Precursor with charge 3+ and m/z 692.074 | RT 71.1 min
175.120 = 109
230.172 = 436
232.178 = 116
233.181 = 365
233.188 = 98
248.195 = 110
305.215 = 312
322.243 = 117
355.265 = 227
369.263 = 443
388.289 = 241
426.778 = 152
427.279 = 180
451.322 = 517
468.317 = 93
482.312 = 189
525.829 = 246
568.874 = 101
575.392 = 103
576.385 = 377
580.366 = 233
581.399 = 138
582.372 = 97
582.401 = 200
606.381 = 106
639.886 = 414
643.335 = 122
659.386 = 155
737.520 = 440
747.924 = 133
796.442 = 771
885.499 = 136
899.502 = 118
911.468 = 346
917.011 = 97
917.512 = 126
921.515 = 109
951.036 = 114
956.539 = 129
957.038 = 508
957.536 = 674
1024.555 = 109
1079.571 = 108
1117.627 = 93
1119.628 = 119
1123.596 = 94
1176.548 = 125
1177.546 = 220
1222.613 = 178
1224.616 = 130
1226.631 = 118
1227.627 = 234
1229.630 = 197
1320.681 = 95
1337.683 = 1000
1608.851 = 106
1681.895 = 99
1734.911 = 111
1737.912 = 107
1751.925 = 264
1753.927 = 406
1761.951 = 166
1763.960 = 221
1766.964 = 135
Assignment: [+304.2071]-K[+304.2071]PESIDSEEK[+304.2071] [highly likely]
Intensity explained: 38%
Fragment annotation: 305.215 (cleaved tag), 369.263 (b(1)++), 451.322 (y(1)), 482.312 (b(3)++), 525.829 (b(4)++), 580.366 (y(2)), 582.372 (b(5)++), 639.886 (b(6)++), 737.520 (b(1)), 747.924 (b(8)++), 796.442 (y(4)), 911.468 (y(5)), 1024.555 (y(6)), 1222.613 (y(8)-H2O), 1337.683 (y(9))

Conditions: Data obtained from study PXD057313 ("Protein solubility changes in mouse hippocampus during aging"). The specimen is from Mus musculus. The digestion used trypsin. Fragment spectra were generated by HCD and measured on Orbitrap Exploris 480.